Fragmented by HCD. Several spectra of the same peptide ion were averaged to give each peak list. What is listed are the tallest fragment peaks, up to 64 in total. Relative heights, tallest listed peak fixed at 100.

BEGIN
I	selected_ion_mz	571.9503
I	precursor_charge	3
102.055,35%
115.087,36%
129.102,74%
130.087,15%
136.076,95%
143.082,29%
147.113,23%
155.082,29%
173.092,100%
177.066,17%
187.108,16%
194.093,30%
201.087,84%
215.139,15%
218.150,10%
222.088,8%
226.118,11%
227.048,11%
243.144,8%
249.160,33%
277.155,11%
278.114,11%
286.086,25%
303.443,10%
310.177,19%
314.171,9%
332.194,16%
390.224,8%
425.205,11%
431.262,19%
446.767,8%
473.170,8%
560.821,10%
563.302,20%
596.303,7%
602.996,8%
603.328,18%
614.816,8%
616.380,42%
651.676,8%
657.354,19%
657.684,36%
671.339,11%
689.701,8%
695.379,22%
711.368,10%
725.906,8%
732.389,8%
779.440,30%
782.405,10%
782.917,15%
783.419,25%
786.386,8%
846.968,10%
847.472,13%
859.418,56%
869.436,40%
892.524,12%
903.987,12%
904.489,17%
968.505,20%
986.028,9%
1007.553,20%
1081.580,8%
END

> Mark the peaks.
147.113 -> y1 | 711.368 -> y6 | 782.405 -> y7 | 869.436 -> y8 | 968.505 -> y9 | 1081.580 -> y10 | 614.816 -> y11++ | 786.386 -> y14++ | 143.082 -> b2 | 129.102 -> y1-H2O | 130.087 -> y1-NH3 | 115.087 -> a2 | 102.055 -> immonium E | 136.076 -> immonium Y

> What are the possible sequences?
AAEDVM[Oxidation]IVSASGYEKK (0.99)

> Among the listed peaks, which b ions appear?
b2.

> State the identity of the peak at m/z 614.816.
Identity of m/z 614.816: y11++ - the last 11 residues (MIVSASGYEKK), charge 2+.

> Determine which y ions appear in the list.
y1, y6, y7, y8, y9, y10, y11 and y14.